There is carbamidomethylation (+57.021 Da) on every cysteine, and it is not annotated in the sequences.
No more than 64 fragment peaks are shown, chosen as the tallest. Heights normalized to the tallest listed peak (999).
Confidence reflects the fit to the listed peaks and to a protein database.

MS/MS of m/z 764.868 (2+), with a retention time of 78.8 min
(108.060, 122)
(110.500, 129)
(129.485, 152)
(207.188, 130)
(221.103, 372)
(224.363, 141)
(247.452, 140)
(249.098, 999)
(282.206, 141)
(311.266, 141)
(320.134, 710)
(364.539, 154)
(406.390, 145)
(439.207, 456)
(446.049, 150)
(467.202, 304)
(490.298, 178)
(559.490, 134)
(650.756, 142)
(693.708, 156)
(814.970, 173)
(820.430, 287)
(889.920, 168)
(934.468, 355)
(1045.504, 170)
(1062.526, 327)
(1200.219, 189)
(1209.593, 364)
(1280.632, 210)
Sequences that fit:
1. (-17.03)-QHAFQNSWGITTR | almost certain
Intensity explained: 65%
Backbone bonds with an ion: 6 of 12
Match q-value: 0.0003
Protein match: Bifunctional glutamate/proline--tRNA ligase (EPRS1, A0A671YUF6)
Taxon: Sparus aurata
Neutral mass: 1527.721 Da
Order not fixed by the main ion series: Q1-H2, S7-G9, I10-R13
Marked peaks: 221.10 is a2; 249.10 is b2; 320.13 is b3; 439.21 is a4; 467.20 is b4; 490.30 is y4; 820.43 is y7; 934.47 is y8; 1045.50 is y9-NH3; 1062.53 is y9; 1209.59 is y10; 1280.63 is y11

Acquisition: The analysed material came from Sparus aurata. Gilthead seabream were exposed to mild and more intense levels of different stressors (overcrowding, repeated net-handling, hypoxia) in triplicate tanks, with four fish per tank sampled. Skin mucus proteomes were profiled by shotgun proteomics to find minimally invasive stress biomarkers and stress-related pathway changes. The sample: material: skin mucus; treatment: hypoxia. Digestion: trypsin. Which instrument? Q Exactive.